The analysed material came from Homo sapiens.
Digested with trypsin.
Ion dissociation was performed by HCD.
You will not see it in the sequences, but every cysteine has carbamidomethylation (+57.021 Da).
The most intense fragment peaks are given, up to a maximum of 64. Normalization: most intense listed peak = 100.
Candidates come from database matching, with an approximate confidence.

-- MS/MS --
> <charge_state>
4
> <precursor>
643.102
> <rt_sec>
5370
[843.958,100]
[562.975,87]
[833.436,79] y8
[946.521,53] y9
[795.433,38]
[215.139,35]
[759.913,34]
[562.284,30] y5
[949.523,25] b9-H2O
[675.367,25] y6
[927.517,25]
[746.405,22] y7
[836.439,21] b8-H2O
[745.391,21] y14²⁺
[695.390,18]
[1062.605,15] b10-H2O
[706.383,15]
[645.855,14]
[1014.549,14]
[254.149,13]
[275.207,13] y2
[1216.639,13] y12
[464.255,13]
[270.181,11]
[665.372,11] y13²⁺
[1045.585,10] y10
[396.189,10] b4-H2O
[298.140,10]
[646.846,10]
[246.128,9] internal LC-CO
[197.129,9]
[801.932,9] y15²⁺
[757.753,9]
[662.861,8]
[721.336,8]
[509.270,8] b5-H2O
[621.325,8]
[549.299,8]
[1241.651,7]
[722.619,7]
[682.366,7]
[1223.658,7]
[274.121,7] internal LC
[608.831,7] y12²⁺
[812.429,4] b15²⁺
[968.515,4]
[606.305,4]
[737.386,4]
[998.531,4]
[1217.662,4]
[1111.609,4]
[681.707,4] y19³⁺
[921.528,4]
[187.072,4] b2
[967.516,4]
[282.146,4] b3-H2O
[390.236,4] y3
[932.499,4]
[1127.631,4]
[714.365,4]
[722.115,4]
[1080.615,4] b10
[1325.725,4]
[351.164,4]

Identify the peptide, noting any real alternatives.
EGININRGLLCLGNVISALGDDKK [firm]

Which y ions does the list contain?
y2, y3, y5, y6, y7, y8, y9, y10, y12, y13, y14, y15 and y19.